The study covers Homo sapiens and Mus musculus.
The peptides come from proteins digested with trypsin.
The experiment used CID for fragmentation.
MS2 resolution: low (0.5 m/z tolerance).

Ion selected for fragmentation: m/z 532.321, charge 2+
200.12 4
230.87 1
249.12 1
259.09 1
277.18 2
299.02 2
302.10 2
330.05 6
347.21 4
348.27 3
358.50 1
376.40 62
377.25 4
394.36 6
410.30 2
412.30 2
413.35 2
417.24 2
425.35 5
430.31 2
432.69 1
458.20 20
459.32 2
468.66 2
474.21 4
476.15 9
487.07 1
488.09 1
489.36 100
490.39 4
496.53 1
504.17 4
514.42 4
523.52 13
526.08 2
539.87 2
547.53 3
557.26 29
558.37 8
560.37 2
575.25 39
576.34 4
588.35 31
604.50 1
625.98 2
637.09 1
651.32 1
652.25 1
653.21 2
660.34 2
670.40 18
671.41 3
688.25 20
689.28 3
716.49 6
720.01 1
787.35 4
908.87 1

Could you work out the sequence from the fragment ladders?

With m/z 532.321 and charge 2+, the precursor has a neutral mass of 1062.627 Da.

y ions: C-terminus first, starting mass water plus a proton (19.018):
y1 376.40: +357.38 = K(+229.16)
y2 489.36: +112.96 = L/I
y3 588.35: +98.99 = V
y4 716.49: +128.14 = Q
y5 787.35: +70.86 = A
Beyond the last y ion, up to the whole peptide (MH+): 276.28 = a gap that fits E + F, or E + M(+15.99), or L/I + Y (order open)

b ladder (N-terminus first), start = proton (1.007):
b(n) 476.15: +475.14 = an unassigned stretch
b(n) 575.25: +99.10 = V
b(n) 688.25: +113.00 = L/I
Last b -> MH+ - H2O (whole peptide): 357.37 = K(+229.16)

Partial sequence: <gap 276.28>AQVLK(tmt). Each L may be isoleucine.

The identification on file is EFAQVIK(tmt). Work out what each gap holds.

The gap of 276.28 is EF, calculated 276.111.
Its calculated mass is 1062.628 Da, and the precursor gives 1062.627.

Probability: 98%
Marked peaks:
| m/z | ion |
|---|---|
| 330.05 | b3-H2O |
| 376.40 | y1 |
| 377.25 | y1 13C |
| 394.36 | y5²⁺ |
| 458.20 | b4-H2O |
| 459.32 | b4-H2O 13C |
| 476.15 | b4 |
| 489.36 | y2 |
| 490.39 | y2 13C |
| 523.52 | precursor-H2O²⁺ |
| 557.26 | b5-H2O |
| 558.37 | b5-H2O 13C |
| 575.25 | b5 |
| 576.34 | b5 13C |
| 588.35 | y3 |
| 660.34 | a6 |
| 670.40 | b6-H2O |
| 688.25 | b6 |
| 689.28 | b6 13C |
| 716.49 | y4 |
| 787.35 | y5 |